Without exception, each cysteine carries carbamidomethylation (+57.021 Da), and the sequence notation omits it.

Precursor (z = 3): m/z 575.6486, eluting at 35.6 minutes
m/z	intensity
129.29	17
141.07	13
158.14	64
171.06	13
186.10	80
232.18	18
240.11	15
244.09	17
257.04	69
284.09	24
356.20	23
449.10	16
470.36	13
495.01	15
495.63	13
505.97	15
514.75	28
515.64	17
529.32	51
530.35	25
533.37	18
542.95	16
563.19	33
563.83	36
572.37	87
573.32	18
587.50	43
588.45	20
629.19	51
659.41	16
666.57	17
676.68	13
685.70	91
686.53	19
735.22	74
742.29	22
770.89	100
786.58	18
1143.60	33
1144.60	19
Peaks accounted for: b3++ (129.29), a2 (158.14), b2 (186.10), b3-NH3 (240.11), b3 (257.04), b4 (356.20), b9++ (470.36), y9-H2O++ (505.97), y9++ (514.75), y5 (529.32), y10++ (572.37), y11++ (629.19), y12++ (685.70), y13++ (735.22), y14++ (770.89), y7 (786.58), y10 (1143.60), y10 13C (1144.60)
Best candidate: NAAVLIN[Deamidated]NQKEPVGTR
P(correct): 75%
Other possibilities: NAAVLINN[Deamidated]QKEPVGTR (confidence 20%); NAAVLINNQ[Deamidated]KEPVGTR (confidence 5%)
These differ only in where the modification sits.
Protein match: Large ribosomal subunit protein uL14 (rplN, A9W4T0) | Protein positions: 82-97 | Taxon: Methylorubrum extorquens | Measured neutral mass: 1723.924 Da

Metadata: Species: Methylorubrum extorquens PA1. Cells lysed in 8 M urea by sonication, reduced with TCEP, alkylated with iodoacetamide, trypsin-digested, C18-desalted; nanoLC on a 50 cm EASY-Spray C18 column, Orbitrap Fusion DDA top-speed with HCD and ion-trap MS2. Conditions of this sample: strain: PA1; material: bacterial cells. The protease used was trypsin. How were the spectra acquired? On Orbitrap Fusion, using HCD. Low-resolution MS/MS; allow 0.5 m/z on fragment masses.